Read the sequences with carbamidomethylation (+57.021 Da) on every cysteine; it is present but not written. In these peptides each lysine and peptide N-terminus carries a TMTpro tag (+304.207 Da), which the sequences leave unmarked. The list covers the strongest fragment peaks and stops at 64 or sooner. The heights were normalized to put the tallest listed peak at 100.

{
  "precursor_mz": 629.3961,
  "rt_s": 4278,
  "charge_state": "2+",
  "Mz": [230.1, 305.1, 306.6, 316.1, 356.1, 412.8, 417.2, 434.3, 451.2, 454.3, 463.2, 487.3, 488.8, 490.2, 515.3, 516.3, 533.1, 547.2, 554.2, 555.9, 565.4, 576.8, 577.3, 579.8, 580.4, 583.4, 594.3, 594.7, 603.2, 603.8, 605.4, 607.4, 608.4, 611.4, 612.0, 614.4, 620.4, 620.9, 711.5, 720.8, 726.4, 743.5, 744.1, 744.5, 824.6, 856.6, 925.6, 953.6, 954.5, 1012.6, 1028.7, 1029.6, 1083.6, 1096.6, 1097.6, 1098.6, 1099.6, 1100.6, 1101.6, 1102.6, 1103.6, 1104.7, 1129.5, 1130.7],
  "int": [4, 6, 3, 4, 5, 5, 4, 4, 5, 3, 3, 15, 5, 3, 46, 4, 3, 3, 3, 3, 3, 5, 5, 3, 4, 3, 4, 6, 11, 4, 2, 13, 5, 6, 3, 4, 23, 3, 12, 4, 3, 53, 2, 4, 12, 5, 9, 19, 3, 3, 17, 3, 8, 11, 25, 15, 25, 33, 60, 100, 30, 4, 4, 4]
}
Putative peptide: PIPVLTSAR 99%
PTMs: only the fixed ones; Calculated mass: 1256.7777 Da; Precursor mass error: -0.1 ppm; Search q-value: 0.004; Species: Streptomyces formicae; Neutral mass: 1256.778 Da
Interpreted peaks:
y4+	434.3
y5+	547.2
y7+	743.5
y8+	856.6
b2+	515.3
b4+	711.5
b5+	824.6
b6+	925.6
b7+	1012.6
b8+	1083.6
y3-NH3+	316.1
y4-NH3+	417.2
y7-NH3+	726.4
a2+	487.3
precursor-H2O++	620.4
b2+ iso1	516.3

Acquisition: Sample species: Streptomyces formicae. The sample: material: whole-cell biomass; medium: SFM agar; time: 5 days growth. Proteolysis: trypsin. Spectra from Orbitrap Eclipse, fragmentation method CID. Fragment m/z values are accurate only to about 0.5.